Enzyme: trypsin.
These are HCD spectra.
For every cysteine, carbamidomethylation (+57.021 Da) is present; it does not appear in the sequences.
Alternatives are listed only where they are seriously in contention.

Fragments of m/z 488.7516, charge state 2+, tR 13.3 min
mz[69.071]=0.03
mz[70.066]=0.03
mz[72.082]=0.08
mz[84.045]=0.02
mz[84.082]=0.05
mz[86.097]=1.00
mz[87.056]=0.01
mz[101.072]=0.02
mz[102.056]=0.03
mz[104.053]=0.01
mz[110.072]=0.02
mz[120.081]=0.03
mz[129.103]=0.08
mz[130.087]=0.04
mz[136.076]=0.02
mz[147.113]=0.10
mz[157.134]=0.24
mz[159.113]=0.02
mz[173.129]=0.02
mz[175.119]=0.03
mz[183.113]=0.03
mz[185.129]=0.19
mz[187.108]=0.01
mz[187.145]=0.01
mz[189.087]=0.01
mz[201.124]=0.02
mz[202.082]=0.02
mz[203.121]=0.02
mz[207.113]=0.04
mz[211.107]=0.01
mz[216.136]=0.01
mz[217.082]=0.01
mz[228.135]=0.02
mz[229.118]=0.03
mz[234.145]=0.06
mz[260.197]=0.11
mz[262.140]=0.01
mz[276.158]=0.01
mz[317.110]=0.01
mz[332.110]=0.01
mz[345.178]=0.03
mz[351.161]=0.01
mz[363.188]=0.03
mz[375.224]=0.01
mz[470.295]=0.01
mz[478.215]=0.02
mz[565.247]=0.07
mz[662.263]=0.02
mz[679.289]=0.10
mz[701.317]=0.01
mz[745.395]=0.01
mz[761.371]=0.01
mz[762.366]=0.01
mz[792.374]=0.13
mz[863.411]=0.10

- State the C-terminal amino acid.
  The residue is lysine (K).

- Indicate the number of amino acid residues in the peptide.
  It has 9 residues.

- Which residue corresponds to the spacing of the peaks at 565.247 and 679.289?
  A residue mass of 114.043, that of asparagine (N), matches the observed gap of 114.042.

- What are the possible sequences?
  IALNSDESK (near certain)

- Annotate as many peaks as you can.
  84.045,E-18 immonium
84.082,K-17 immonium
86.097,L/I immonium
87.056,N immonium
102.056,E immonium
129.103,y1-18
130.087,y1-17
147.113,y1
157.134,a2
185.129,b2
189.087,int. ES-28
202.082,int. NS
216.136,y2-18
217.082,int. ES
228.135,int. LN
234.145,y2
317.110,int. NSD
332.110,int. SDE
345.178,y3-18
363.188,y3
478.215,y4
565.247,y5
662.263,y6-17
679.289,y6
792.374,y7
863.411,y8